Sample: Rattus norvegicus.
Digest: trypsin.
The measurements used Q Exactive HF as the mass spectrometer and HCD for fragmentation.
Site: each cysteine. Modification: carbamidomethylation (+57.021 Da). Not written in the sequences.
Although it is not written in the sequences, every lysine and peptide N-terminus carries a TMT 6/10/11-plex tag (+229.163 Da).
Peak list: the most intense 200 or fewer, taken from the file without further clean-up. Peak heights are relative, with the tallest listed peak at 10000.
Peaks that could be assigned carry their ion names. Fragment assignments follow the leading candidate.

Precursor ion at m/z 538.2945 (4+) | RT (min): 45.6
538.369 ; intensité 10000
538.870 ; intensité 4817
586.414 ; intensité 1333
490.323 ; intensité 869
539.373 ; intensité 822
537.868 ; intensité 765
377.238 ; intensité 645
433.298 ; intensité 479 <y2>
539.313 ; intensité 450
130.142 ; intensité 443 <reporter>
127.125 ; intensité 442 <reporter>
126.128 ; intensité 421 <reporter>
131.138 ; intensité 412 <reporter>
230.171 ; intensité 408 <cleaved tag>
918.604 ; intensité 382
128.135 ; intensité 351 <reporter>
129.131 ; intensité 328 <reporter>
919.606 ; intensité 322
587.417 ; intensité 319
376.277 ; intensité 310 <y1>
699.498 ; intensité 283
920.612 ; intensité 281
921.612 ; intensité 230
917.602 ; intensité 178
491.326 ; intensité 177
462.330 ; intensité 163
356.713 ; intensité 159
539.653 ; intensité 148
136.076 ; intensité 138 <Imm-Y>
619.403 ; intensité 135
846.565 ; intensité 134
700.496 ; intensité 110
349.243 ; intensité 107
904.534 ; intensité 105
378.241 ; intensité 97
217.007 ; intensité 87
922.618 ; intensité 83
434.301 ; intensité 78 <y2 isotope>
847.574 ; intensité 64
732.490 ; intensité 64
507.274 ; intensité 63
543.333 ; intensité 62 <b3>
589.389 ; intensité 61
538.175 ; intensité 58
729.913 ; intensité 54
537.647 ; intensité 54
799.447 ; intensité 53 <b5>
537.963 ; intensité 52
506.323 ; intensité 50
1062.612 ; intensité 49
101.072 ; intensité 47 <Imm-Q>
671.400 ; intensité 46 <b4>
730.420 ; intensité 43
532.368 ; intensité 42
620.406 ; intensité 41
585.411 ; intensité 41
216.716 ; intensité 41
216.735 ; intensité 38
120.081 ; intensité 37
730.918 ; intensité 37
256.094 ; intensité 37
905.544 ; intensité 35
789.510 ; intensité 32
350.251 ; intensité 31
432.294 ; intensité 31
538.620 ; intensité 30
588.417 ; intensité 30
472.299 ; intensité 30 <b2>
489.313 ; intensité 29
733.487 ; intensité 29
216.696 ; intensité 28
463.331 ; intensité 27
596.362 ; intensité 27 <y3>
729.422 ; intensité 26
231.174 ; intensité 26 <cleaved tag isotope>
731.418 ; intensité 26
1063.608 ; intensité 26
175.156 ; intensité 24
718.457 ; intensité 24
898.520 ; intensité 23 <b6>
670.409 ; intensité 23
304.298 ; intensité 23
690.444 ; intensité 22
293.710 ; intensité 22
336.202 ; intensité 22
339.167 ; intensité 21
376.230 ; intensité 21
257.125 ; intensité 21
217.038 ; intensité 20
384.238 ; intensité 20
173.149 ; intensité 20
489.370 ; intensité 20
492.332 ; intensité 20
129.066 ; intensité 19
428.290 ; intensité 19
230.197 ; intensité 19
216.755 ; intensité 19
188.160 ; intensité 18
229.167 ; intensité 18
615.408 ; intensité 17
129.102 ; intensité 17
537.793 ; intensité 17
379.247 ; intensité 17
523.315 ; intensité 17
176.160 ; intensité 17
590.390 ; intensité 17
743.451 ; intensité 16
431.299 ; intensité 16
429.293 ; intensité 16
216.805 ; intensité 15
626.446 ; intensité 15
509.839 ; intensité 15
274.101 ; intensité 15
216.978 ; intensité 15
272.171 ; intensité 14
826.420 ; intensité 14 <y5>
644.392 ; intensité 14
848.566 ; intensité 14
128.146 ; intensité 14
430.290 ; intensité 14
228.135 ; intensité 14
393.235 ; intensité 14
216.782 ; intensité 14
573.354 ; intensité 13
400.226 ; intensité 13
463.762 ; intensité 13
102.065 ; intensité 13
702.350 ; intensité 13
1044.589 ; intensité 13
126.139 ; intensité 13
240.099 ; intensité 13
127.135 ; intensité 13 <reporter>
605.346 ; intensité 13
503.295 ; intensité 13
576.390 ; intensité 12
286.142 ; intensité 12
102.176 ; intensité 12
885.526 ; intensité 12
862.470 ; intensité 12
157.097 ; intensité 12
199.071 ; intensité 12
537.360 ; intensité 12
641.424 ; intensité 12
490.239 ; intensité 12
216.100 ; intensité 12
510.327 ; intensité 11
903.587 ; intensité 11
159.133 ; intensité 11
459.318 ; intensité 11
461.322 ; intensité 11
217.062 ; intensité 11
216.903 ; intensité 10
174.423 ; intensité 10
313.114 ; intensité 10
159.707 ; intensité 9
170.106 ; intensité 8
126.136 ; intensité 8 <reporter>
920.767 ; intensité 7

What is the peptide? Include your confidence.
ELAQQVQQVADDYGK
Chance of being right: 99%

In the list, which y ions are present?
y1, y2, y3 and y5.